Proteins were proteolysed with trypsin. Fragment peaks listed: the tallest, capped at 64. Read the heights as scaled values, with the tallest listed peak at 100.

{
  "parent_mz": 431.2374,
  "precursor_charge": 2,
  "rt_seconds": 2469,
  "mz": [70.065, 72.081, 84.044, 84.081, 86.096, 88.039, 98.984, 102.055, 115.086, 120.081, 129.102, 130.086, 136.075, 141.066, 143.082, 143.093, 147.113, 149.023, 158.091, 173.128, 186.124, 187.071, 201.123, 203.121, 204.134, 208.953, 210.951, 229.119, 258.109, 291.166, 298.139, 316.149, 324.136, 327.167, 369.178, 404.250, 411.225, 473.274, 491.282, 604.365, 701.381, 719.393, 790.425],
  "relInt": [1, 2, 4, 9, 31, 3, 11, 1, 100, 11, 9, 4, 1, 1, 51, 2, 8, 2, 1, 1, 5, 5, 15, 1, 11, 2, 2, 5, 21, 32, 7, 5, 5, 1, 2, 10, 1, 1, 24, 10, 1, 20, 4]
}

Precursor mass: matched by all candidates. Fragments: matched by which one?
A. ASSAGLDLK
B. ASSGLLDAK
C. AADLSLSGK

Answer: C
Matched b and y ions per candidate: 2 for A, 2 for B and 10 for C.

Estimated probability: 99%
Fragment ions: 84.081 imm. K-NH3 | 86.096 imm. L/I | 88.039 imm. D | 115.086 a2 | 129.102 y1-H2O | 130.086 y1-NH3 | 143.082 b2 | 147.113 y1 | 173.128 internal LS-CO | 186.124 y2-H2O | 187.071 internal AD | 201.123 internal LS | 204.134 y2 | 229.119 internal DL | 258.109 b3 | 291.166 y3 | 298.139 internal DLS-H2O | 316.149 internal DLS | 404.250 y4 | 473.274 y5-H2O | 491.282 y5 | 604.365 y6 | 701.381 y7-H2O | 719.393 y7 | 790.425 y8